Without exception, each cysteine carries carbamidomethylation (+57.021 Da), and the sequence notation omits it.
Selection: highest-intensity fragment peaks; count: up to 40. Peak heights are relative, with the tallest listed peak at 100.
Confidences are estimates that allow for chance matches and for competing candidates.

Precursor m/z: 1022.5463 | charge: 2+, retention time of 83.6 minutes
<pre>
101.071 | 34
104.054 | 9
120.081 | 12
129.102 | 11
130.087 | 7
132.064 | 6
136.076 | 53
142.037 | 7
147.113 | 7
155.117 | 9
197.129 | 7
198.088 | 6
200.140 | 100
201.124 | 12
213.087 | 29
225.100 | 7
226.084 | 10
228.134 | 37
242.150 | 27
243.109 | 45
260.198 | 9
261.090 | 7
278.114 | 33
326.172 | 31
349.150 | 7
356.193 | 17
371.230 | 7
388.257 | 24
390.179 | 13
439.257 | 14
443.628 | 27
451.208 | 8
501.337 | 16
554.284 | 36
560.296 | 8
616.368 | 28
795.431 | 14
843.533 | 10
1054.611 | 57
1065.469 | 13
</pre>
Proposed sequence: NIQNFMELPDLIDIQLK 0.99
Chemical formula: C92H150N22O28S
Monoisotopic mass: 2043.0711 Da
Share of listed intensity explained: 71%
Bond coverage: 8 of 16
From protein: DNA-directed RNA polymerase subunit beta (rpoB, A0A0B7GX19)
Neutral mass: 2043.078 Da
Peak annotations: 101.071 = imm Q; 104.054 = imm M; 120.081 = imm F; 129.102 = y1-18; 130.087 = y1-17; 147.113 = y1; 200.140 = a2; 213.087 = PD internal; 228.134 = b2; 242.150 = IQ internal; 243.109 = QN internal; 260.198 = y2; 261.090 = ME internal; 326.172 = LPD internal; 356.193 = b3; 371.230 = y3-17; 388.257 = y3; 390.179 = QNF internal; 439.257 = LPDL internal; 501.337 = y4; 554.284 = PDLID internal; 616.368 = y5; 1054.611 = y9

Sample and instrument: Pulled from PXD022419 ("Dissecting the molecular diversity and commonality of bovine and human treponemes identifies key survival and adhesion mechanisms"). Peptides were produced with trypsin as the protease. The instrument was Q Exactive.